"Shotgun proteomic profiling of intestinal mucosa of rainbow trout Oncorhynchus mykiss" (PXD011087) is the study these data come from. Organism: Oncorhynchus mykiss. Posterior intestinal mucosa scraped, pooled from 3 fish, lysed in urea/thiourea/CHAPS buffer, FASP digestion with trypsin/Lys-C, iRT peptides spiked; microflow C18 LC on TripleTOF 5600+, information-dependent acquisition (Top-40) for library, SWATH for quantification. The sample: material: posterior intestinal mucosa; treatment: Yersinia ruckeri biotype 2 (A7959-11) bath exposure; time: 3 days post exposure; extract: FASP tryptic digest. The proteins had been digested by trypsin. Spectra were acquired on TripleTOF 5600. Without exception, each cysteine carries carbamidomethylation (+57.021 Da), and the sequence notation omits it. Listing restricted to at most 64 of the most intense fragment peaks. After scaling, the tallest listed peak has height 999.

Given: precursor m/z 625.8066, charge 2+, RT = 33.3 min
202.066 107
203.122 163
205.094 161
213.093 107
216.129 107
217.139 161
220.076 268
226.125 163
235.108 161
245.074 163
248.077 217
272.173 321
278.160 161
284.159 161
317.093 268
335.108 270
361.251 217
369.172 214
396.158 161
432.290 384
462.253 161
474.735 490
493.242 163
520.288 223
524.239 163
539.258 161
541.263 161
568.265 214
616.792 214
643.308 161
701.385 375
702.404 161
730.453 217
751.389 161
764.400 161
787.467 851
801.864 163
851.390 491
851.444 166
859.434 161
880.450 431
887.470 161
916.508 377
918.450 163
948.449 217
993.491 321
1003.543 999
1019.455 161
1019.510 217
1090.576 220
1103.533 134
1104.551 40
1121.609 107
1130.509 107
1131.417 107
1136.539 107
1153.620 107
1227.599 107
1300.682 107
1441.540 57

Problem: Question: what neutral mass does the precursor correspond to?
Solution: 1249.599 Da; that is (m/z − 1.00728) times 2.

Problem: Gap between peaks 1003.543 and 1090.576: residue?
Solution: The match is serine (S): gap 87.033, residue mass 87.032.

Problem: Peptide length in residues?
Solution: Peptide length = 12 residues.

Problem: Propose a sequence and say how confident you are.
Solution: CSSEGANLATIK (99%)

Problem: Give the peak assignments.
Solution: 361.251 = y3, 432.290 = y4, 730.453 = y7, 787.467 = y8, 916.508 = y9, 1003.543 = y10, 1090.576 = y11, 335.108 = b3, 317.093 = b3-H2O, 220.076 = a2, 616.792 = prec-H2O++

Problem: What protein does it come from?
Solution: C-type lectin domain-containing protein (GSONMT00026720001, A0A060YF93), residues 182 to 193.